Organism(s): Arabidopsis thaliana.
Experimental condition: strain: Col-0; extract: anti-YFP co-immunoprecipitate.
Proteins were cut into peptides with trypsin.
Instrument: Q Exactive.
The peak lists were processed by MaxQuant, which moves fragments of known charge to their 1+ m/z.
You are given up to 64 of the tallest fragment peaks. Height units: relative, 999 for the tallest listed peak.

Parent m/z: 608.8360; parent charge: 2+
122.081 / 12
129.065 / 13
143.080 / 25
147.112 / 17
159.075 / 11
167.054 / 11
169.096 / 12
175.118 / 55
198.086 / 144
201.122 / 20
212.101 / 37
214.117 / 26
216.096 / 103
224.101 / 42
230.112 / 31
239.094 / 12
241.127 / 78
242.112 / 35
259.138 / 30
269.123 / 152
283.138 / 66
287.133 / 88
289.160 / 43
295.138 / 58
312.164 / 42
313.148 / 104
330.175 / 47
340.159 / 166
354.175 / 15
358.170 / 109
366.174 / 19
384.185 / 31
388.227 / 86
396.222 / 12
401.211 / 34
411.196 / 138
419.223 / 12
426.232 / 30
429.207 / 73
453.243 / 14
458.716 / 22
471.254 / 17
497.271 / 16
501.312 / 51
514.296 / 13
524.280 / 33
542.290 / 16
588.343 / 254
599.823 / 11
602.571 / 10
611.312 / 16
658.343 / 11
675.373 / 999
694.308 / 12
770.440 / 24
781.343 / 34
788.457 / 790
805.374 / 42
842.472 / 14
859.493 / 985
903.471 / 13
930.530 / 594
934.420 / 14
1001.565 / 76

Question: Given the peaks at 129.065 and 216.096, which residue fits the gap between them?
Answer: The spacing of 87.031 matches serine (S), whose residue mass is 87.032.

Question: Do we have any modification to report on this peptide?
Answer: None to report.

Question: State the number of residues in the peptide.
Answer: Peptide length = 13 residues.

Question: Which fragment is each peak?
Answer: 175.118 y1; 289.160 y2; 388.227 y3; 501.312 y4; 588.343 y5; 675.373 y6; 788.457 y7; 859.493 y8; 930.530 y9; 1001.565 y10; 129.065 b2; 216.096 b3; 287.133 b4; 358.170 b5; 429.207 b6; 542.290 b7; 658.343 y6-NH3; 770.440 y7-H2O; 842.472 y8-NH3; 198.086 b3-H2O; 269.123 b4-H2O; 340.159 b5-H2O; 411.196 b6-H2O; 524.280 b7-H2O; 611.312 b8-H2O; 259.138 a4; 330.175 a5; 401.211 a6; 514.296 a7; 599.823 precursor-H2O++; 143.080 internal-AA; 159.075 internal-SA; 201.122 internal-LS; 212.101 internal-SAA-H2O; 214.117 internal-VN; 230.112 internal-SAA

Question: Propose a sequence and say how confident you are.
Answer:
  AGSAAALSSLVNR | 0.99